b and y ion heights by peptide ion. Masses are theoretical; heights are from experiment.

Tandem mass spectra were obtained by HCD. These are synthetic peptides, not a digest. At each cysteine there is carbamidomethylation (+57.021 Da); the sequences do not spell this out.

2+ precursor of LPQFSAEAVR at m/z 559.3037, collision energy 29
175.119 7 y1
211.144 9 b2
339.203 4 b3
345.224 5 y3
454.235 2 y8(2+)
474.267 6 y4
486.271 3 b4
502.762 100 y9(2+)
545.304 8 y5
632.336 24 y6
779.405 45 y7
907.463 31 y8
1004.516 7 y9

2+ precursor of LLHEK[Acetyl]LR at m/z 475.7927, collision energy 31
175.119 5 y1
227.175 3 b2
288.203 2 y2
362.709 100 y5(2+)
364.234 7 b3
419.251 15 y6(2+)
458.309 10 y3
587.351 37 y4
663.382 2 b5
724.410 39 y5
837.494 4 y6

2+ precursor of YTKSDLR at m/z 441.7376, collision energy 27
175.119 6 y1
265.118 17 b2
288.203 100 y2
309.682 30 y5(2+)
360.206 34 y6(2+)
393.213 1 b3
403.230 4 y3
480.245 1 b4
490.262 49 y4
595.272 30 b5
618.357 72 y5
719.405 35 y6

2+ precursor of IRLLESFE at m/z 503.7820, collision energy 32
148.060 79 y1
270.192 8 b2
295.129 28 y2
313.205 2 b5(2+)
356.721 2 b6(2+)
383.277 4 b3
496.361 20 b4
625.403 53 b5
712.435 100 b6
859.504 40 b7
893.473 2 y7

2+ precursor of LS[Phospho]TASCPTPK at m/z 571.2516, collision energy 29
147.113 17 y1
244.166 61 y2
281.090 23 b2
345.168 4 y6(2+)
345.213 6 y3
380.687 8 y7(2+)
442.266 47 y4
602.297 32 y5
689.329 100 y6
760.366 89 y7
861.413 62 y8
1028.412 16 y9

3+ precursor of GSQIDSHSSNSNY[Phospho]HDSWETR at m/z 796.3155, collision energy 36
145.061 11 b2
175.119 23 y1
273.119 32 b3
276.167 81 y2
386.203 3 b4
405.209 17 y3
465.707 24 y7(2+)
587.222 5 y8(2+)
591.289 22 y4
678.321 100 y5
687.759 13 y10(2+)
725.321 5 b7
744.781 4 y11(2+)
788.297 15 y12(2+)
793.348 78 y6
812.353 4 b8
831.813 33 y13(2+)
900.342 25 y14(2+)
930.406 61 y7
943.858 40 y15(2+)
1001.372 32 y16(2+)
1057.914 14 y17(2+)
1173.436 16 y8
1287.479 6 y9
1374.511 11 y10
1488.554 4 y11
1575.586 4 y12
1662.618 5 y13